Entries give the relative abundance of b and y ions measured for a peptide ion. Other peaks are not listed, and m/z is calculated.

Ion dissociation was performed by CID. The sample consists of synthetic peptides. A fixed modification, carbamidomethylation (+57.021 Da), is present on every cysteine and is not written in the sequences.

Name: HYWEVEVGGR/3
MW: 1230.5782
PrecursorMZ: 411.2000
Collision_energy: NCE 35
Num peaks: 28
145.085 1 y3^2
151.068 1 b2^2
175.119 53 y1
194.619 198 y4^2
232.140 120 y2
244.108 9 b3^2
259.140 186 y5^2
289.162 999 y3
301.130 7 b2
308.629 247 b4^2
308.674 247 y6^2
358.164 476 b5^2
373.196 24 y7^2
388.230 704 y4
422.685 778 b6^2
466.235 4 y8^2
472.219 951 b7^2
487.209 42 b3
500.730 148 b8^2
517.273 731 y5
529.241 2 b9^2
547.767 6 y9^2
616.251 666 b4
616.341 666 y6
715.320 346 b5
745.384 1 y7
844.362 374 b6
943.431 1 b7

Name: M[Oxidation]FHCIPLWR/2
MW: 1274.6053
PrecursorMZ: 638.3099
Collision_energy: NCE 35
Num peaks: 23
286.171 3 y4^2
295.111 22 b2
296.604 8 b4^2
342.713 1 y5^2
353.146 3 b5^2
361.198 34 y2
401.672 3 b6^2
432.170 101 b3
458.214 3 b7^2
474.282 26 y3
491.258 999 y7^2
551.254 17 b8^2
564.792 58 y8^2
571.335 699 y4
592.201 151 b4
684.419 250 y5
705.285 211 b5
802.337 10 b6
844.450 519 y6
915.422 37 b7
981.509 158 y7
1101.501 42 b8
1128.577 20 y8

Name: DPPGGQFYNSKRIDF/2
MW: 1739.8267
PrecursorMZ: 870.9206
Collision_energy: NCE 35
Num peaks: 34
281.113 1 y2
310.140 1 b3
367.161 1 b4
394.197 1 y3
424.183 1 b5
440.238 1 y7^2
550.298 4 y4
552.241 2 b6
595.304 1 y9^2
596.275 1 b11^2
659.333 2 y10^2
674.326 2 b12^2
678.393 2 y5
699.310 1 b7
716.354 9 y12^2
730.868 69 b13^2
764.881 41 y13^2
765.425 41 y6
788.381 21 b14^2
813.407 999 y14^2
862.373 13 b8
879.468 1 y7
976.416 1 b9
1042.532 2 y8
1063.448 1 b10
1189.600 3 y9
1191.543 3 b11
1317.659 3 y10
1347.644 1 b12
1374.680 1 y11
1431.702 4 y12
1460.728 1 b13
1528.754 1 y13
1625.807 1 y14

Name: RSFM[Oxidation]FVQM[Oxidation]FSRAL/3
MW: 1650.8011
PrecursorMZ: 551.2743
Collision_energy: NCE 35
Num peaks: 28
203.139 49 y2
244.140 8 b2
297.174 10 y5^2
343.160 51 b5^2
359.240 106 y3
370.692 169 y6^2
391.209 8 b3
392.694 451 b6^2
434.721 277 y7^2
446.272 286 y4
456.723 163 b7^2
484.255 224 y8^2
530.241 912 b8^2
538.244 152 b4
593.341 312 y5
603.775 227 b9^2
631.307 92 y10^2
647.291 81 b10^2
685.313 318 b5
704.841 66 y11^2
725.342 346 b11^2
740.376 282 y6
760.860 999 b12^2
784.381 214 b6
868.435 260 y7
912.440 46 b7
1059.475 11 b8
1114.571 5 y9

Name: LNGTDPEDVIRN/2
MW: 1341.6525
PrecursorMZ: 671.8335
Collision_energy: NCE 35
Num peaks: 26
228.134 47 b2
285.156 20 b3
289.162 130 y2
373.196 1 y6^2
386.203 26 b4
402.246 129 y3
421.722 40 y7^2
479.235 11 y8^2
501.230 370 b5
501.314 370 y4
529.759 7 y9^2
558.270 55 y10^2
605.807 185 b11^2
615.291 82 y11^2
616.341 80 y5
727.326 31 b7
745.384 21 y6
842.353 999 b8
842.437 999 y7
941.421 68 b9
957.464 217 y8
1054.505 82 b10
1058.511 54 y9
1115.533 194 y10
1210.606 10 b11
1229.576 6 y11

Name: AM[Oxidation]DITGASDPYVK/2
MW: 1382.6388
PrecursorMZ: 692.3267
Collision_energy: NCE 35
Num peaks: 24
219.080 38 b2
246.181 14 y2
334.107 186 b3
390.200 3 y7^2
409.245 13 y3
447.191 261 b4
469.235 6 y9^2
506.297 416 y4
548.238 189 b5
605.260 44 b6
621.324 174 y5
656.808 51 y12^2
676.297 199 b7
708.356 309 y6
763.329 92 b8
779.393 144 y7
836.415 543 y8
878.356 276 b9
937.463 999 y9
975.409 2 b10
1050.547 96 y10
1138.472 29 b11
1165.573 289 y11
1237.541 185 b12

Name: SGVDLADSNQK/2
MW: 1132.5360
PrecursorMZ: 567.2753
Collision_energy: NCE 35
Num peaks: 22
244.129 94 b3
275.171 15 y2
296.140 2 y5^2
359.156 180 b4
388.201 8 y7^2
389.214 97 y3
445.714 36 y8^2
472.240 349 b5
476.246 198 y4
495.249 137 y9^2
523.759 20 y10^2
543.277 239 b6
591.273 525 y5
658.304 118 b7
662.310 999 y6
745.336 55 b8
775.394 269 y7
859.379 16 b9
890.421 507 y8
987.438 47 b10
989.490 22 y9
1046.511 2 y10

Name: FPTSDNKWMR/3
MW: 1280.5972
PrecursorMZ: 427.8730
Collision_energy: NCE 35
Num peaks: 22
153.583 1 y2^2
175.119 36 y1
245.128 116 b2
246.623 56 y3^2
306.159 58 y2
346.176 25 b3
367.692 870 y5^2
395.690 48 b7^2
433.208 6 b4
468.721 70 y7^2
488.730 20 b8^2
492.239 129 y3
519.245 705 y8^2
548.235 301 b5
554.250 53 b9^2
567.772 999 y9^2
620.334 8 y4
662.278 7 b6
734.377 12 y5
790.373 19 b7
849.404 3 y6
936.436 5 y7

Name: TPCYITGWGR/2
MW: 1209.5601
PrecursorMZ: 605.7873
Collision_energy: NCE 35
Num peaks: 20
175.119 23 y1
199.108 23 b2
232.140 67 y2
345.190 11 y6^2
359.138 44 b3
418.220 70 y3
475.241 243 y4
506.737 390 y8^2
522.202 133 b4
555.263 999 y9^2
576.289 599 y5
635.286 155 b5
689.373 509 y6
736.333 70 b6
793.355 24 b7
852.436 312 y7
979.434 25 b8
1012.467 251 y8
1036.456 17 b9
1109.520 7 y9

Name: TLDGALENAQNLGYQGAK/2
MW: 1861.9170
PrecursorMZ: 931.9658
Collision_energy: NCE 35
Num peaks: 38
275.171 74 y3
330.166 12 b3
387.187 14 b4
403.230 129 y4
458.225 45 b5
525.272 11 y10^2
566.293 246 y5
571.309 68 b6
582.294 3 y11^2
623.315 999 y6
646.815 10 y12^2
700.351 124 b7
703.357 19 y13^2
736.399 379 y7
738.876 16 y14^2
767.386 82 y15^2
814.394 98 b8
824.900 180 y16^2
850.442 617 y8
881.442 17 y17^2
885.431 189 b9
978.500 468 y9
1013.490 150 b10
1049.537 349 y10
1127.533 122 b11
1163.580 712 y11
1240.617 401 b12
1292.623 588 y12
1297.638 84 b13
1405.707 320 y13
1460.702 137 b14
1476.744 27 y14
1533.766 32 y15
1588.760 144 b15
1645.782 16 b16
1648.792 20 y16
1716.819 66 b17
1761.877 1 y17

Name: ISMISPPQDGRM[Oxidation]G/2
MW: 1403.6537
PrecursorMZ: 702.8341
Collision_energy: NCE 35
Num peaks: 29
201.123 7 b2
223.075 8 y2
332.164 82 b3
340.145 5 y6^2
379.176 9 y3
388.671 14 y7^2
436.197 65 y4
437.198 237 y8^2
445.248 84 b4
480.714 52 y9^2
532.280 127 b5
537.256 47 y10^2
551.224 52 y5
602.776 185 y11^2
629.333 75 b6
646.292 89 y12^2
665.318 55 b12^2
679.283 56 y6
726.385 7 b7
776.336 59 y7
854.444 37 b8
873.388 999 y8
960.420 539 y9
969.471 53 b9
1026.492 7 b10
1073.504 63 y10
1182.594 29 b11
1204.545 14 y11
1291.577 4 y12

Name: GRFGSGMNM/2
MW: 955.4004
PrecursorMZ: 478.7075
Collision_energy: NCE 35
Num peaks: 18
150.058 196 y1
214.130 110 b2
253.130 22 b5^2
264.101 460 y2
347.160 42 b7^2
361.198 51 b3
395.142 552 y3
404.182 581 b8^2
418.220 160 b4
450.197 416 y8^2
452.163 214 y4
505.252 156 b5
539.195 56 y5
562.273 93 b6
596.217 50 y6
693.314 999 b7
743.285 189 y7
807.357 748 b8

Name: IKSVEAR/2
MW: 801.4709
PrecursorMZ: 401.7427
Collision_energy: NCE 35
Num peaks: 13
175.119 479 y1
242.186 270 b2
246.156 160 y2
281.153 26 y5^2
329.218 58 b3
345.201 227 y6^2
375.199 98 y3
428.287 23 b4
474.267 89 y4
557.329 90 b5
561.299 999 y5
628.366 29 b6
689.394 49 y6

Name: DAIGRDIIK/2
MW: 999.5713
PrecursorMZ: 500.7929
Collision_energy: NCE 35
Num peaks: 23
147.113 68 y1
187.071 33 b2
244.658 1 y4^2
257.143 1 b5^2
260.197 78 y2
300.155 18 b3
314.656 2 b6^2
322.708 1 y5^2
351.219 22 y6^2
357.177 63 b4
371.198 19 b7^2
373.281 246 y3
407.761 223 y7^2
427.740 5 b8^2
443.279 999 y8^2
488.308 13 y4
513.278 42 b5
628.305 431 b6
644.409 14 y5
701.430 233 y6
741.389 372 b7
814.515 59 y7
854.473 785 b8